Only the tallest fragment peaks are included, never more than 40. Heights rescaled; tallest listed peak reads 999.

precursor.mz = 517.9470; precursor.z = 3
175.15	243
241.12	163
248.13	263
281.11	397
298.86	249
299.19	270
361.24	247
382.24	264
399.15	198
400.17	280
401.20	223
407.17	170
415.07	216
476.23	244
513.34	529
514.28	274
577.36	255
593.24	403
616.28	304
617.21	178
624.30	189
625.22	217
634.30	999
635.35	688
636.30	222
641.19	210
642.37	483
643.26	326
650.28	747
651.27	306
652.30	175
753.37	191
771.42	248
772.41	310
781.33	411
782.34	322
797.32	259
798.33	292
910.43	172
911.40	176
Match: KAVTLEEFGTDLTK
ID confidence: 0.99
PTMs: none; Mass error: -0.0 ppm; Explained intensity: 43%; Bonds covered: 10 of 13; Stretches of unproven order: K1-V3, T13-K14
Fragment ions: 248.13 (y(2)), 361.24 (y(3)), 476.23 (y(4)), 577.36 (y(5)), 634.30 (y(6)), 781.33 (y(7)), 910.43 (y(8)), 299.19 (b(3)), 400.17 (b(4)), 513.34 (b(5)), 642.37 (b(6)), 771.42 (b(7)), 616.28 (y(6)-18), 624.30 (b(6)-18), 753.37 (b(7)-18), 382.24 (b(4)-18 or y(7)-18^2)

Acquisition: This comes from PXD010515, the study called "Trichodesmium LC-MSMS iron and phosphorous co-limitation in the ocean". Organism(s): Trichodesmium erythraeum IMS101. The sample: strain: IMS101. Proteins were proteolysed with trypsin. Data were collected on Orbitrap Fusion. Expect fragment mass errors of up to 0.5 m/z.